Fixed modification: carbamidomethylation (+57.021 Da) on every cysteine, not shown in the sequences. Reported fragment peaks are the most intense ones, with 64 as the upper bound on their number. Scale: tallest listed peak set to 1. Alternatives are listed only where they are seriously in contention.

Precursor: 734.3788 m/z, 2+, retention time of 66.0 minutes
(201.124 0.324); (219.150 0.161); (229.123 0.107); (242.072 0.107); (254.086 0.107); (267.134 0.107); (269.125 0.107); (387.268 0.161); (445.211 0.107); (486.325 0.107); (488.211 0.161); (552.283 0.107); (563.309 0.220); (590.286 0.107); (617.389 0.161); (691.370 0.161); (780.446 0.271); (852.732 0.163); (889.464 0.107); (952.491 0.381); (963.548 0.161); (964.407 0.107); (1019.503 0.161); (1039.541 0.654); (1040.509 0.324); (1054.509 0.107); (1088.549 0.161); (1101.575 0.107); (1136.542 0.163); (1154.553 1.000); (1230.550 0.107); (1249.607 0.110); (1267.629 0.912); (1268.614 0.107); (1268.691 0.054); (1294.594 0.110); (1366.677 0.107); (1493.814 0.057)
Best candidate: TVLDSGDYMVVLR
Certainty: 0.99
Calculated mass: 1466.7439 Da | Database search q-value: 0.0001 | Precursor neutral mass: 1466.743 Da | Residues the ladder does not order: G6-D7, M9-V10, V11-R13
Ion assignments: {"y(3)": 387.268, "y(5)": 617.389, "y(6)": 780.446, "y(8)": 952.491, "y(9)": 1039.541, "y(10)": 1154.553, "y(11)": 1267.629, "y(12)": 1366.677, "b(2)": 201.124, "y(10)-H2O": 1136.542, "y(11)-H2O": 1249.607, "b(9)-H2O": 964.407}

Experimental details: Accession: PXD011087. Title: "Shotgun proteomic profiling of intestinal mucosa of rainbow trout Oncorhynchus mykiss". Origin (species): Oncorhynchus mykiss. Sample conditions: material: posterior intestinal mucosa; treatment: Yersinia ruckeri biotype 1 (CSF007-82) bath exposure; time: 3 days post exposure; extract: FASP tryptic digest. The digestion used trypsin. The mass spectrometer used for acquisition was TripleTOF 5600.